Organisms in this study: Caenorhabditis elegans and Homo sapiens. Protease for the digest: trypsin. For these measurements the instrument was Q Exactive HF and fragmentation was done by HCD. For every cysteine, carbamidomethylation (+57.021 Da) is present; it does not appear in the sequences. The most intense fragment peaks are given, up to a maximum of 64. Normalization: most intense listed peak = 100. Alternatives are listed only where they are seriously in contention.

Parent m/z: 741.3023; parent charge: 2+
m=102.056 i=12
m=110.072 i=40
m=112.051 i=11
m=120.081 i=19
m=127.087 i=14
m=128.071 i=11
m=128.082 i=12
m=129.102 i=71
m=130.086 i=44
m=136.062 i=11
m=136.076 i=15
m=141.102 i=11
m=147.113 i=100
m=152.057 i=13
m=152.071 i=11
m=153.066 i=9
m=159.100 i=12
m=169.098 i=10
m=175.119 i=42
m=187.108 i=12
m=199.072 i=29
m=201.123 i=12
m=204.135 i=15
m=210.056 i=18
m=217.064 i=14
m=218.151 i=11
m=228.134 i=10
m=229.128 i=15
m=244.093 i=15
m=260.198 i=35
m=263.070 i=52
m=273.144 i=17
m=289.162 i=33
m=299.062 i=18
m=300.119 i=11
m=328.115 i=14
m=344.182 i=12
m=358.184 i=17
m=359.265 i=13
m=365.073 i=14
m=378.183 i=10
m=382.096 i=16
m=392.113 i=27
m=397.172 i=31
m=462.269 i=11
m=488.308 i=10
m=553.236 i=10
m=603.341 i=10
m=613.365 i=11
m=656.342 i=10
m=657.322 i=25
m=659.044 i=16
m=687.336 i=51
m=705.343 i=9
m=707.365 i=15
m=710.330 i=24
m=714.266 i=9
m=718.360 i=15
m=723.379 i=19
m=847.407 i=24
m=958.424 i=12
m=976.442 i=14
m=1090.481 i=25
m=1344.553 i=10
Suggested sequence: M[Oxidation]DENEEDDEVIK (high, 99%)
PTMs: oxidation on M1; Formula: C58H92N14O29S; Explained intensity: 39%; Protein match: Small integral membrane protein 15 (CELE_M110.10, D7SFL9); Protein positions: 72-83; Taxon: Caenorhabditis elegans; Precursor neutral mass: 1480.590 Da; Order taken from the database: M1-D2
Assigned peaks:
* 102.056 = immonium E
* 129.102 = y(1)-H2O
* 130.086 = y(1)-NH3
* 147.113 = y(1)
* 199.072 = b(2)-CH4SO
* 260.198 = y(2)
* 263.070 = b(2)
* 328.115 = b(3)-CH4SO
* 359.265 = y(3)
* 392.113 = b(3)
* 488.308 = y(4)
* 603.341 = y(5)
* 718.360 = y(6)
* 847.407 = y(7)
* 976.442 = y(8)
* 1090.481 = y(9)